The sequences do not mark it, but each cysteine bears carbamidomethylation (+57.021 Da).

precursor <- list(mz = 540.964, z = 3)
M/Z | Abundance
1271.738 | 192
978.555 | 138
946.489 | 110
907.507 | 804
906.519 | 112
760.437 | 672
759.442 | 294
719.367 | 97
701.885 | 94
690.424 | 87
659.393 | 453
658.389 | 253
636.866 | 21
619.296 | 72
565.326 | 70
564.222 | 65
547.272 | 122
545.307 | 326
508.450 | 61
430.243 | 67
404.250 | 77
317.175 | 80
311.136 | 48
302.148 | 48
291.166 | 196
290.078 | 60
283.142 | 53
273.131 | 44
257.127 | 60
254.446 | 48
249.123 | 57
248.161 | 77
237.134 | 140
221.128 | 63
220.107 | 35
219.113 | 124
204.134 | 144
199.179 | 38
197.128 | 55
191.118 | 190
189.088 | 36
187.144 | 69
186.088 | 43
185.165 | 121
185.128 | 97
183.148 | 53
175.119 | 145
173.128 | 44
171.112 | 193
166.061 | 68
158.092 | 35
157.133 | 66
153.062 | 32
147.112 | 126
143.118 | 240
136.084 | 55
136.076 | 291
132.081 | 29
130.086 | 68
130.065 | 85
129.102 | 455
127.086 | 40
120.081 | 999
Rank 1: FAMGAGAKGVEVVISGK - fairly confident, 90%
PTMs: none | Molecular formula: C72H121N19O21S | Calculated mass: 1619.8705 Da | Cleavages seen: 6 of 16 | Protein's organism: Candida albicans | Residues whose order the peaks leave open: F1-A2, G4-V13
Ion assignments: 147.112 is y1 +K; 204.134 is y2 +G; 291.166 is y3 +S; 404.250 is y4 +I; 1271.738 is y14; 701.885 is y15 2+ +M; 219.113 is b2 +FA; 129.102 is y1-H2O; 130.086 is y1-NH3; 191.118 is a2; 186.088 is GAG internal; 120.081 is imm F

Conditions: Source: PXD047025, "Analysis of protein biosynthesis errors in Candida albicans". Biological source: Candida albicans. Conditions of this sample: strain: T0; genotype: wild type; material: cells; medium: YPD; time: exponential phase (OD 1.0-1.5). Enzymatic digestion was performed using trypsin. Data were collected on Q Exactive.